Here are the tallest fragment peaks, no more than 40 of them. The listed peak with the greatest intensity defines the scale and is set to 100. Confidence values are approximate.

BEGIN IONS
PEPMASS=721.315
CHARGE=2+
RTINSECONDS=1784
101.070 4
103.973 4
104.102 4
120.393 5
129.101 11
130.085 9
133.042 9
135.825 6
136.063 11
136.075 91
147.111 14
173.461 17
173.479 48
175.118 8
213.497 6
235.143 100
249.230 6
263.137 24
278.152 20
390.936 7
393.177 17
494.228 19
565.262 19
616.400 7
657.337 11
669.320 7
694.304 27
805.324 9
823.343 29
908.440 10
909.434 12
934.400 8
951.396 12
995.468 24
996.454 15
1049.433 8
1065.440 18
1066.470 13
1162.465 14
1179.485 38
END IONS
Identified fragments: 147.11 y1 +K | 278.15 y2 +M | 393.18 y3 +D | 494.23 y4 +T | 565.26 y5 +A | 694.30 y6 +E | 823.34 y7 +E | 951.40 y8 +Q | 1065.44 y9 +N | 1179.49 y10 +N | 263.14 b2 +YV | 1049.43 b9 | 129.10 y1-H2O | 130.09 y1-NH3 | 805.32 y7-H2O | 1162.47 y10-NH3 | 235.14 a2 | 101.07 imm(Q) | 136.08 imm(Y)
Putative IDs:
  YVNNQEEATDMK, 99%
Molecular formula: C59H92N16O24S | Calculated monoisotopic mass: 1440.6191 Da | Explained intensity: 67% | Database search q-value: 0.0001

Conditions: The sample material stems from Labeo rohita. Proteomic comparison of intestine tissue of Labeo rohita (rohu) infected with Aeromonas hydrophila versus PBS-injected controls, sampled 48 hours after challenge. Label-free discovery proteomics on four pooled samples per group, with targeted SRM validation. Conditions of this sample: material: intestine tissue; treatment: vehicle (PBS injection); time: 48 hours post infection. The protease here was trypsin. For these measurements the instrument was Orbitrap Fusion and fragmentation was done by HCD.